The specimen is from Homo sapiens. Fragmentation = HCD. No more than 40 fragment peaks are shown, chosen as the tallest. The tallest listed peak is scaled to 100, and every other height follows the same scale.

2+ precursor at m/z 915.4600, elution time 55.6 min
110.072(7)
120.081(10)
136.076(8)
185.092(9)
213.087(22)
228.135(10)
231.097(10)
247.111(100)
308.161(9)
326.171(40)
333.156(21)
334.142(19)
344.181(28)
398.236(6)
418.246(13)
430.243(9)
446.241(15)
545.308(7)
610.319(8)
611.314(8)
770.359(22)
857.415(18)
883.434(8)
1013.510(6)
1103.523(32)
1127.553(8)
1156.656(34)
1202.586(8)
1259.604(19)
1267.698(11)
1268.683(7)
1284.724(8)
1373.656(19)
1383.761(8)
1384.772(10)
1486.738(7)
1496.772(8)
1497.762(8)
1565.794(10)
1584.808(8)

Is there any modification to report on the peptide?
No, none.

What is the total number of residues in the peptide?
Its length is 17 residues.

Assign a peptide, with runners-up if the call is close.
ETLLNGVGYLHEGLSPM (confidence 99%)

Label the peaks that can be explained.
247.11 y2
326.17 b3-H2O
1103.52 y10
344.18 b3
213.09 b2-H2O
770.36 y7
1373.66 y13
1259.60 y12
334.14 y3
231.10 b2
1565.79 b15-H2O
228.14 internal-LN
185.09 internal-SP
1202.59 y11
610.32 b6-H2O
883.43 y8
136.08 imm(Y)
1496.77 b14
110.07 imm(H)
1486.74 y14

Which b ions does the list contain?
b2, b3 and b14.

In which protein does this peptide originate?
U5 small nuclear ribonucleoprotein 200 kDa helicase (SNRNP200, O75643), residues 1611 to 1627.

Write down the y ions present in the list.
y2, y3, y7, y8, y10, y11, y12, y13 and y14.

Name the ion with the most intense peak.
The peak at m/z 247.111 is y2: the last 2 residues (PM), charge 1+.